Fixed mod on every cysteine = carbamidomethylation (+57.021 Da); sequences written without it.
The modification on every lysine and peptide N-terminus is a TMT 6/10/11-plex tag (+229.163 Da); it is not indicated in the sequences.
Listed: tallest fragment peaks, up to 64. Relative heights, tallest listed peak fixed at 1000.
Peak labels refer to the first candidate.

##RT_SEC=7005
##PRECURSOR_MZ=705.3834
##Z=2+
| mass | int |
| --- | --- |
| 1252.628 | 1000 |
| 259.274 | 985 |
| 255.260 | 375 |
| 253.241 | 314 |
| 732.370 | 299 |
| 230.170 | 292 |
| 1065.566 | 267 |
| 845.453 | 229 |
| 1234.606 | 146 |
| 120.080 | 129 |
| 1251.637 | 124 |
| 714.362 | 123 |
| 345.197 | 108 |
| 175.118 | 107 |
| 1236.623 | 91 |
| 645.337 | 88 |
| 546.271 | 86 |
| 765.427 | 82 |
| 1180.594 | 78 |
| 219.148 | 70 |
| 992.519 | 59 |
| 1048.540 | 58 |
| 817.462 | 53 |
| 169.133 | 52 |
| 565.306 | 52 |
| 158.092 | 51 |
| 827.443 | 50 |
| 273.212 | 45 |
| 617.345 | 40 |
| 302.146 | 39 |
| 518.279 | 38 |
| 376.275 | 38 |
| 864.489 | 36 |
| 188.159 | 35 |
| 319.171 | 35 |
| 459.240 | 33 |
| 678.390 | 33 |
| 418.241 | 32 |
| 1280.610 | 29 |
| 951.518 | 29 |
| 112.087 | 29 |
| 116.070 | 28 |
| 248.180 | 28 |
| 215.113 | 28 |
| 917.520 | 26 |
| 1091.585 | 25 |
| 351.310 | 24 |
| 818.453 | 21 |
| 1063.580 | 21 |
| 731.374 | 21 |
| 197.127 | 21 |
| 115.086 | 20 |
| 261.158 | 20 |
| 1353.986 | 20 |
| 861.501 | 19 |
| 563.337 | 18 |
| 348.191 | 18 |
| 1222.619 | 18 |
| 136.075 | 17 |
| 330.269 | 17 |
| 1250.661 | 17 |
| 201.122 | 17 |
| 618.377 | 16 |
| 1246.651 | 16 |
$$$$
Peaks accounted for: 175.118 [y1], 319.171 [y3], 418.241 [y4], 565.306 [y5], 678.390 [y6], 765.427 [y7], 864.489 [y8], 951.518 [y9], 1065.566 [y10], 345.197 [b1], 459.240 [b2], 546.271 [b3], 645.337 [b4], 732.370 [b5], 845.453 [b6], 992.519 [b7], 1091.585 [b8], 158.092 [y1-NH3], 215.113 [y2-NH3], 302.146 [y3-NH3], 1048.540 [y10-NH3], 714.362 [b5-H2O], 827.443 [b6-H2O], 518.279 [a3], 617.345 [a4], 817.462 [a6], 348.191 [internal SIF], 112.087 [imm(R-NH3)], 120.080 [imm(F)], 230.170 [cleaved tag]
Candidates:
1. DNSVSIFVSGR [confident, 99%]
PTMs: only the fixed ones | Chemical formula: C58[13C]4H101N16[15N]O20 | Monoisotopic mass: 1408.7513 Da | Error: +0.6 ppm | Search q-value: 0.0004 | From protein: VWFD domain-containing protein (MGAL_10B014862, A0A8B6EPT3) | Order not fixed by the main ion series: S9-G10

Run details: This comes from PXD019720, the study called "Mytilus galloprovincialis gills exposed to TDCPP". Sample from Mytilus galloprovincialis. Recorded for this sample: run type: fraction series; material: gills; mixed conditions: control, solvent control (acetone) and TDCPP 10 µg/L at 7 and 28 days; extract: high pH reversed-phase peptide fraction; fraction: fraction 5. The protease used was trypsin. For these measurements the instrument was LTQ Orbitrap Elite.